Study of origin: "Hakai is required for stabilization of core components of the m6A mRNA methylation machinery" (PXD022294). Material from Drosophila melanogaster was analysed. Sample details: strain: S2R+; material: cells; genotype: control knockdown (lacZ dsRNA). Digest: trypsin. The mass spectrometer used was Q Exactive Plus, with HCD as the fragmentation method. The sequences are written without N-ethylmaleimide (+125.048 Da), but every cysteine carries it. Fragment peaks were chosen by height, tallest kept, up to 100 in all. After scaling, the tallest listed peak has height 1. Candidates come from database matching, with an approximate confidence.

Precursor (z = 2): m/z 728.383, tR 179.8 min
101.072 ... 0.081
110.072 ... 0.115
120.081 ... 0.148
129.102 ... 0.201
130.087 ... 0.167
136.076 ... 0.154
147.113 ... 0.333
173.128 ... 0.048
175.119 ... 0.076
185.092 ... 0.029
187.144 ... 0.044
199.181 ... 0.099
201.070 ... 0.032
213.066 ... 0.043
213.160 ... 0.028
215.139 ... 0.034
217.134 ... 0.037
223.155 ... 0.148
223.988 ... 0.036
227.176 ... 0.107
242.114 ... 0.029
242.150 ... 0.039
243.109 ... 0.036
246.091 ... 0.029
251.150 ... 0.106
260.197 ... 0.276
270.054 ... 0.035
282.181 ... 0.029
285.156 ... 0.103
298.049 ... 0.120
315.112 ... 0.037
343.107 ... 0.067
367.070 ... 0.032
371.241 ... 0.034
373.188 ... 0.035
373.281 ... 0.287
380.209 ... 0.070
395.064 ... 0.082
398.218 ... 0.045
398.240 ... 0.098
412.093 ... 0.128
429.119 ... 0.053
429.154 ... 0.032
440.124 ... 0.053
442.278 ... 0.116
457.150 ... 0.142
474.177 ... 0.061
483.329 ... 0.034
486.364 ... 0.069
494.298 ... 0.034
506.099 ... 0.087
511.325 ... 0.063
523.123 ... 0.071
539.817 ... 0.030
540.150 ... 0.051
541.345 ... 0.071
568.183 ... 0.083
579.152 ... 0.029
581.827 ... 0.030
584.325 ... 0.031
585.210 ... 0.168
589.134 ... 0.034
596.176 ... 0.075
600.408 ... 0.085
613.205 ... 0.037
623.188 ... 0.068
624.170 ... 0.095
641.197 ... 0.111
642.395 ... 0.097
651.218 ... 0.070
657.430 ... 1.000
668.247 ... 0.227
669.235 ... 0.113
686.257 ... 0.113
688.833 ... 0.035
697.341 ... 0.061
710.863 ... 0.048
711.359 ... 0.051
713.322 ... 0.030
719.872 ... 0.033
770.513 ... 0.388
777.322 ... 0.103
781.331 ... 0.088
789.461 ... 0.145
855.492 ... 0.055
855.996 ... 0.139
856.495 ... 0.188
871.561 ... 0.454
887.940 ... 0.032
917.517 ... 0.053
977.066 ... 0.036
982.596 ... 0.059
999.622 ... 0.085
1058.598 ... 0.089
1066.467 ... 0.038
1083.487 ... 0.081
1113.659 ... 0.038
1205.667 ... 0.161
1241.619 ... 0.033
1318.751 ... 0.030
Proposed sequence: CNNQTIGNILLK (confidence 99%)
Chemical formula: C62H106N18O20S; Explained intensity: 55%; Order not fixed by the main ion series: C1-N2
Ion assignments:
  147.113 y1
  260.197 y2
  373.281 y3
  486.364 y4
  600.408 y5
  657.430 y6
  770.513 y7
  871.561 y8
  999.622 y9
  1113.659 y10
  343.107 b2
  457.150 b3
  585.210 b4
  686.257 b5
  1083.487 b9
  129.102 y1-H2O
  130.087 y1-NH3
  982.596 y9-NH3
  440.124 b3-NH3
  568.183 b4-NH3
  668.247 b5-H2O
  669.235 b5-NH3
  781.331 b6-H2O
  1066.467 b9-NH3
  201.070 a1
  315.112 a2
  429.154 a3
  719.872 p-NH3(2+)
  187.144 TI-CO internal
  199.181 IL-CO internal
  215.139 TI internal
  227.176 IL internal
  243.109 NQ internal
  285.156 IGN internal
  398.240 IGNI internal
  101.072 immonium Q
Another precursor seems to contribute: YSEM[Oxidation]HIPGSPFQFTVGPLR/3 at m/z 727.03, with y1 175.119, y4 442.278, y5 541.345, y6 642.395, b6 777.322, y7 789.461, y8 917.517